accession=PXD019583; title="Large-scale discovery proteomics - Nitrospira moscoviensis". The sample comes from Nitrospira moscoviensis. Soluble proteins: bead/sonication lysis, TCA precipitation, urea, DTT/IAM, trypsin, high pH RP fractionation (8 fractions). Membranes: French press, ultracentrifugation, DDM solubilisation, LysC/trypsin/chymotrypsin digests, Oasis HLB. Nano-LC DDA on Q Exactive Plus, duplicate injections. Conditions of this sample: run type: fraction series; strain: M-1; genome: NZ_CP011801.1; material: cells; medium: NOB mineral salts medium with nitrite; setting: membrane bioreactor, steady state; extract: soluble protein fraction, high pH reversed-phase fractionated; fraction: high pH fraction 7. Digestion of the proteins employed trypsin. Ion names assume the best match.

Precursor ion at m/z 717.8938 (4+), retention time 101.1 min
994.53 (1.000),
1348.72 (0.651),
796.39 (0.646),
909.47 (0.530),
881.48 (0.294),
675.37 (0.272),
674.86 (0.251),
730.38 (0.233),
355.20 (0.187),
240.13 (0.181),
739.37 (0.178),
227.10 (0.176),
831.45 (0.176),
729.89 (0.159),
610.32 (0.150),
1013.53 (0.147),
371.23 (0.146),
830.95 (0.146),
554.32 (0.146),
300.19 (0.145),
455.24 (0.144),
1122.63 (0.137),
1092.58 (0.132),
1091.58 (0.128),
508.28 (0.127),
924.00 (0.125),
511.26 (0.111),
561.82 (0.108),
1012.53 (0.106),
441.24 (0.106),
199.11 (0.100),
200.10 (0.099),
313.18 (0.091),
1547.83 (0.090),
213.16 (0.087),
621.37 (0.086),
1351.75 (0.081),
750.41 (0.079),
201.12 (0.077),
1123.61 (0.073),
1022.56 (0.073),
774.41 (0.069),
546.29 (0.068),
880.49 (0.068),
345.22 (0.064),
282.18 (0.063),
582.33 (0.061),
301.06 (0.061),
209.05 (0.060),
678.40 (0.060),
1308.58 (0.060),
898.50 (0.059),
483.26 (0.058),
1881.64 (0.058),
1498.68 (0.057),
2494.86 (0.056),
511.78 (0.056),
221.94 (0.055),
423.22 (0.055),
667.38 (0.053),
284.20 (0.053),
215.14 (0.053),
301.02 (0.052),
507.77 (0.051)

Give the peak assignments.
199.11 internal EP-CO; 200.10 internal AQ; 201.12 internal LS; 213.16 internal VL; 227.10 internal EP; 282.18 internal LSV-H2O; 284.20 internal GLL; 300.19 internal LSV; 313.18 internal LAQ; 345.22 y(3); 355.20 internal PEK; 371.23 internal GLLS; 455.24 b(9)++; 483.26 internal QPEK; 508.28 y(4); 511.26 b(5); 511.78 b(10)++; 546.29 b(11)-H2O++; 561.82 y(9)++; 582.33 a(6); 610.32 b(6); 621.37 y(5); 674.86 y(11)++; 675.37 y(11)++ isotope; 729.89 y(12)-H2O++; 730.38 y(12)-NH3++; 739.37 b(7); 750.41 y(6); 774.41 y(13)++; 796.39 b(8); 830.95 y(14)++; 831.45 y(14)++ isotope; 880.49 y(15)++; 881.48 a(9); 909.47 b(9); 924.00 y(16)++; 994.53 y(8); 1022.56 b(10); 1091.58 b(11)-H2O; 1092.58 b(11)-H2O isotope; 1122.63 y(9); 1348.72 y(11); 1547.83 y(13)

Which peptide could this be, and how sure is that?
1) GREPAVEGLLSVLAQPEKPFELYGLR | 99%

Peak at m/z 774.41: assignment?
m/z 774.41 is assigned as y(13)++, that is, the last 13 residues (AQPEKPFELYGLR), charge 2+.

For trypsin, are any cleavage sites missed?
1, located after R2.

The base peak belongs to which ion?
The ion y(8) accounts for m/z 994.53: the last 8 residues (PFELYGLR), charge 1+.

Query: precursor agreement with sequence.
Taking 717.8959 as the calculated m/z, the error equals -2.9 ppm.